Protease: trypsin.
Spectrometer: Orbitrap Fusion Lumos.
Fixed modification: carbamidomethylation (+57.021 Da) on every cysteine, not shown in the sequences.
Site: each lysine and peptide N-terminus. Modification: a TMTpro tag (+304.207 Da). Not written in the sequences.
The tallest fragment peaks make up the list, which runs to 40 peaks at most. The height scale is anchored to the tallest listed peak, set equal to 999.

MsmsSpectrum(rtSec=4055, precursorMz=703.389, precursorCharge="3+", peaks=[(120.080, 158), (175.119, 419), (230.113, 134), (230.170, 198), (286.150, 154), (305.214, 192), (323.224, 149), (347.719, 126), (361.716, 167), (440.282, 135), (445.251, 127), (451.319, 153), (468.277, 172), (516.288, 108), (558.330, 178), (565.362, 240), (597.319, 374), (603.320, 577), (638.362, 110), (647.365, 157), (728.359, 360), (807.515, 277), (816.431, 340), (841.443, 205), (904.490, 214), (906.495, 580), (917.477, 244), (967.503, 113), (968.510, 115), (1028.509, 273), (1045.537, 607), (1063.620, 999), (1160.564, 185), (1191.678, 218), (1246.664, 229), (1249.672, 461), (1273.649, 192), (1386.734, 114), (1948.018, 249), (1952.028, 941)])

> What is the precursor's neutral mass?
Mass (neutral) 2107.145 Da, computed as (m/z − 1.00728) × 3.

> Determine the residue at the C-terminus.
Arginine [R].

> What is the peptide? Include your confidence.
RNFILDQTNVSAAAQR 99%

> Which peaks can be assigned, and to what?
y1+ (175.119); y4+ (445.251); y5+ (516.288); y6+ (603.320); y8+ (816.431); y9+ (917.477); y10+ (1045.537); y11+ (1160.564); y12+ (1273.649); y13+ (1386.734); b3++ (361.716); b6+ (1063.620); b7+ (1191.678); y2-NH3+ (286.150); y10-NH3+ (1028.509); b2-NH3+ (558.330); int(QT) (230.113); Imm-F (120.080); whole tag (305.214)

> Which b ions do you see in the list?
b3, b6 and b7.

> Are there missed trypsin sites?
Count: 1. Location: after R1.

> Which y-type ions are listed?
y1, y4, y5, y6, y8, y9, y10, y11, y12 and y13.

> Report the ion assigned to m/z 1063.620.
The signal at m/z 1063.620 corresponds to b6+, namely the first 6 residues (RNFILD), charge 1+.